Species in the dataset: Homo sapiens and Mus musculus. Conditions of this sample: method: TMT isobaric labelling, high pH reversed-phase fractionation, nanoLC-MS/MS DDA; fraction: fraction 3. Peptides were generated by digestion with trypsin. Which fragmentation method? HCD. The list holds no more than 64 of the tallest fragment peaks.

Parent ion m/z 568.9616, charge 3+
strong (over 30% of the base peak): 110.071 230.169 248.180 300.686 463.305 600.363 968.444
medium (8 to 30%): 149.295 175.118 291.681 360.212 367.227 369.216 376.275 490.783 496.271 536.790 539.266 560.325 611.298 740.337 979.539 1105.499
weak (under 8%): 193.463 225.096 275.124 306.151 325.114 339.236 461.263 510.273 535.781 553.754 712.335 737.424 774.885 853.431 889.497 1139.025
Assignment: [TMT6plex]-HEDEIDHHSK[TMT6plex]
Match confidence: near certain, 99%
Modified residues: a TMT 6/10/11-plex tag on the N-terminus and a TMT 6/10/11-plex tag on K10
Molecular formula: C67[13C]8H115N19[15N]2O24
Calculated mass: 1703.8633 Da
Share of listed intensity explained: 70%
Backbone bonds with an ion: 9 of 9
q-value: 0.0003
From protein: ATPase inhibitor, mitochondrial (Atp5if1, O35143)
Taxon: Mus musculus
Specificity: one end was not made by the enzyme
Marked peaks:
376.28 y1
463.31 y2
600.36 y3
300.69 y3^2+
737.42 y4
369.22 y4^2+
367.23 b1
496.27 b2
611.30 b3
306.15 b3^2+
740.34 b4
853.43 b5
968.44 b6
1105.50 b7
291.68 y3-18^2+
360.21 y4-18^2+
339.24 a1
225.10 int(HS)
275.12 int(HH)
110.07 H immonium
230.17 tag ion